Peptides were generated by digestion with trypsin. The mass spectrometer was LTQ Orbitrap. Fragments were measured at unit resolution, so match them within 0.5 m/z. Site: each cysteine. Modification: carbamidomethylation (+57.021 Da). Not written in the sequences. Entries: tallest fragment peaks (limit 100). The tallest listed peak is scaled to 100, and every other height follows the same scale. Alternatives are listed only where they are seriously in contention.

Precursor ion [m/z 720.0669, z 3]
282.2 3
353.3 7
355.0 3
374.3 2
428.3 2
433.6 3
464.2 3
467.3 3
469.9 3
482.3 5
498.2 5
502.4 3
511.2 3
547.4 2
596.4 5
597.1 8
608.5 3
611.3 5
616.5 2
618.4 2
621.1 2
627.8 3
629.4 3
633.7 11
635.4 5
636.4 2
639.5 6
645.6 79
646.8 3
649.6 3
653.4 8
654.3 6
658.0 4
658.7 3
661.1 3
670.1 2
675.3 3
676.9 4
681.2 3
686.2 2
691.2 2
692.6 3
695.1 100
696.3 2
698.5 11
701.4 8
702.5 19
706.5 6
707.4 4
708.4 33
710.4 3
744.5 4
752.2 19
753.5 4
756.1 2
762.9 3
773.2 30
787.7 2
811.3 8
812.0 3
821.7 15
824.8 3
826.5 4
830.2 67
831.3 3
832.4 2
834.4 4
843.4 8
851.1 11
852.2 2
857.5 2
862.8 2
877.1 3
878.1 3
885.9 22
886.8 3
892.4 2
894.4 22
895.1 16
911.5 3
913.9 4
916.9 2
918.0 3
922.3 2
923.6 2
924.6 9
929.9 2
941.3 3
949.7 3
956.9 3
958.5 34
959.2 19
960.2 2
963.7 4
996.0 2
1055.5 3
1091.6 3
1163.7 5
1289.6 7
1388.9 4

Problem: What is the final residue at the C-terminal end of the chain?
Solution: K, that is, lysine.

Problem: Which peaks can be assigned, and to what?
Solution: 374.3 = y3 +NLK | 616.5 = y5 +LE | 843.4 = y7 +NL | 1055.5 = y9 +VL | 645.6 = y11^2 +PH | 1388.9 = y12 +V | 695.1 = y12^2 | 773.2 = y14^2 +GV | 830.2 = y15^2 +N | 894.4 = y16^2 +E | 958.5 = y18^2 +GA | 653.4 = b7-H2O | 752.2 = b8-H2O | 885.9 = y16-H2O^2 or y16-NH3^2

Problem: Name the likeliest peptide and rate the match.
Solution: EIGAENGVVPHVLNLLENLK
Confidence in the match: almost certain
Lower-ranked matches: none